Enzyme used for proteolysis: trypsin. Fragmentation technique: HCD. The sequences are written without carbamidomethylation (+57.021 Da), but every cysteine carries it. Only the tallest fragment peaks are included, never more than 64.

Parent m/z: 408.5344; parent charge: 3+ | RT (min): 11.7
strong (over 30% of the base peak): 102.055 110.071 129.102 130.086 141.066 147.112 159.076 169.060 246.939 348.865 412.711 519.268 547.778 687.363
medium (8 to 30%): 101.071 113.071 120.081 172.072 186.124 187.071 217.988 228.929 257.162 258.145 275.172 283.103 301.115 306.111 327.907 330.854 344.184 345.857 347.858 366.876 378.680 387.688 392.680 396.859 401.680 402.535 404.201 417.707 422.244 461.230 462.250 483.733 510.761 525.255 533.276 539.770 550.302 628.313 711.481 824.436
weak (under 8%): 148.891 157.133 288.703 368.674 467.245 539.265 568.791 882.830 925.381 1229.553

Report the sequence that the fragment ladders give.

The neutral mass is 1222.581 Da for the 3+ precursor at m/z 408.5344.

y series from the C-terminal end, starting value H2O + H+ (19.018):
y1 147.112: +128.094 = K
y2 275.172: +128.060 = Q
y3 422.244: +147.072 = F
y4 550.302: +128.058 = Q
y5 687.363: +137.061 = H
Going from the last y ion to the whole peptide (MH+): 536.23 = an unread stretch

b series, N-terminal end first, starting from the mass of a proton (1.007):
b(n) 187.071: +186.064 = perhaps W, or A + D, or E + G (order unknown)
b(n) 301.115: +114.044 = N

Across the two ladders, b 301.115 to the complement of y 687.363: 236.12 = perhaps H + V (order unknown)

Reading, N- to C-terminus: <186.064>N<236.12>HQFQK (unresolved stretches are given as masses).

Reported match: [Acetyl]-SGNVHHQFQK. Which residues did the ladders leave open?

[Acetyl]-SG weighs 186.064, for the gap of 186.064.
VH weighs 236.127, for the gap of 236.12.
Calculated mass 1222.584 Da; observed 1222.581 Da.

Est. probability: 0.99
Matched peaks:
- 101.07: immonium Q
- 102.06: a1
- 110.07: immonium H
- 120.08: immonium F
- 129.10: y1-H2O
- 130.09: y1-NH3
- 147.11: y1
- 159.08: a2
- 169.06: b2-H2O
- 172.07: internal GN
- 187.07: b2
- 257.16: y2-H2O
- 258.15: y2-NH3
- 275.17: y2
- 283.10: b3-H2O
- 301.12: b3
- 344.18: y5++
- 392.68: b7-H2O++
- 401.68: b7++
- 402.54: p-H2O+++
- 404.20: y6-NH3++
- 412.71: y6++
- 422.24: y3
- 462.25: y7++
- 510.76: y8-NH3++
- 519.27: y8++
- 533.28: y4-NH3
- 539.27: y9-NH3++
- 547.78: y9++
- 550.30: y4
- 687.36: y5